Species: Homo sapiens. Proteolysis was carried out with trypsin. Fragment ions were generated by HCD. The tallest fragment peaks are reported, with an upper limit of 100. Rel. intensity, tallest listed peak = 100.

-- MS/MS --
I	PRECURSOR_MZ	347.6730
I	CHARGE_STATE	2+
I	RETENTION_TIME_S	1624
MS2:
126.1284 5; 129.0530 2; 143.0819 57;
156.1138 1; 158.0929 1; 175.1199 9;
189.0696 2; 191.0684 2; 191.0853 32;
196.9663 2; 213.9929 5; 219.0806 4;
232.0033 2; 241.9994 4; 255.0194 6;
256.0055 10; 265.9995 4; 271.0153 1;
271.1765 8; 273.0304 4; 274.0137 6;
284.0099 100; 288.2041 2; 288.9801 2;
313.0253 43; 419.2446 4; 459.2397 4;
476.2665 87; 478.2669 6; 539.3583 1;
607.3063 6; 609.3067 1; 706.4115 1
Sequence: SMGMIR (0.80) / SMGMLR (0.15)
Leucine and isoleucine cannot be told apart here.
Neutral mass: 693.331 Da
Fragment annotation (top candidate): 175.12 = y1, 288.20 = y2, 419.24 = y3, 476.27 = y4, 607.31 = y5, 219.08 = b2, 158.09 = y1-NH3, 271.18 = y2-NH3, 459.24 = y4-NH3, 191.09 = a2